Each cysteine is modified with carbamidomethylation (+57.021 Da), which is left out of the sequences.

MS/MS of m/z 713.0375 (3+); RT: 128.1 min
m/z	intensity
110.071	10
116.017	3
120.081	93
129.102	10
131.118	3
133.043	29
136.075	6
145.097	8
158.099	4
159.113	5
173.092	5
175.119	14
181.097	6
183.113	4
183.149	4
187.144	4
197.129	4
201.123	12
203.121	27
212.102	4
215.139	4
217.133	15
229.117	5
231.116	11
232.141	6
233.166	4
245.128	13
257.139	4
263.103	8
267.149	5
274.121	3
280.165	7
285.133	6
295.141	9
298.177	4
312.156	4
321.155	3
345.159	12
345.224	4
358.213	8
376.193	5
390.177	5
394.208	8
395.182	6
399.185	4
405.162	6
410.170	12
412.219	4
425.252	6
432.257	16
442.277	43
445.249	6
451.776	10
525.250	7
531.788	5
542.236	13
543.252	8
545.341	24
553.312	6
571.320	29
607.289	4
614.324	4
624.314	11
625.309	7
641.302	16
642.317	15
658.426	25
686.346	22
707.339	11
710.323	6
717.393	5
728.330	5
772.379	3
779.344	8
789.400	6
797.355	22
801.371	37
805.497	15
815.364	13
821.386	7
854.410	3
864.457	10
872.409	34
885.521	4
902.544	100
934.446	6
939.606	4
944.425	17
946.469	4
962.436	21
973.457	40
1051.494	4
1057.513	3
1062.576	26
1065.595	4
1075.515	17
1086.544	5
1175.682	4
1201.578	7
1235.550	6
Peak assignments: 175.119 [y1 +R], 345.224 [y3 +VA], 432.257 [y4 +S], 545.341 [y5 +L], 658.426 [y6 +L], 805.497 [y7 +F], 902.544 [y8 +P], 451.776 [y8++], 1062.576 [y9 +C], 531.788 [y9++], 285.133 [b2 +HF], 542.236 [b4 +QE], 641.302 [b5 +V], 321.155 [b5++], 728.330 [b6 +S], 815.364 [b7 +S], 962.436 [b8 +F], 1075.515 [b9 +L], 1235.550 [b10 +C], 946.469 [b16++], 885.521 [y8-NH3], 395.182 [b3-H2O], 710.323 [b6-H2O], 797.355 [b7-H2O], 399.185 [b7-H2O++], 944.425 [b8-H2O], 1057.513 [b9-H2O], 257.139 [a2], 934.446 [a8], 183.113 [int. LS-H2O], 201.123 [int. LS], 217.133 [int. PF-CO], 229.117 [int. EV], 245.128 [int. PF], 274.121 [int. LC], 358.213 [int. PFL], 405.162 [int. CPF], 110.071 [imm H], 120.081 [imm F], 133.043 [imm C(cam)]
Shortlist: {"HFQEVSSFLCPFLLSVAR": "99%"}
Modified residues: only the fixed ones
Calculated mass: 2136.0826 Da
Precursor error: +3.8 ppm
Explained intensity: 52%
Source protein: Large ribosomal subunit protein uL30-like 1 (Rpl7l1, Q9D8M4)
Residues: 198-215
Looks chimeric with: MVNPTVFFDITADDEPLGR/3 at m/z 713.01, with 231.116 [b2], 232.141 [y2], 345.159 [b3], 442.277 [y4], 571.320 [y5], 686.346 [y6], 789.400 [b7], 801.371 [y7], 872.409 [y8], 973.457 [y9], 1051.494 [b9], 1086.544 [y10]

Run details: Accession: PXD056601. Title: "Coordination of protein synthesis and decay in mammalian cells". Taxon: Mus musculus. Cleavage enzyme: trypsin. Spectra were recorded on Orbitrap Exploris 480 using HCD fragmentation.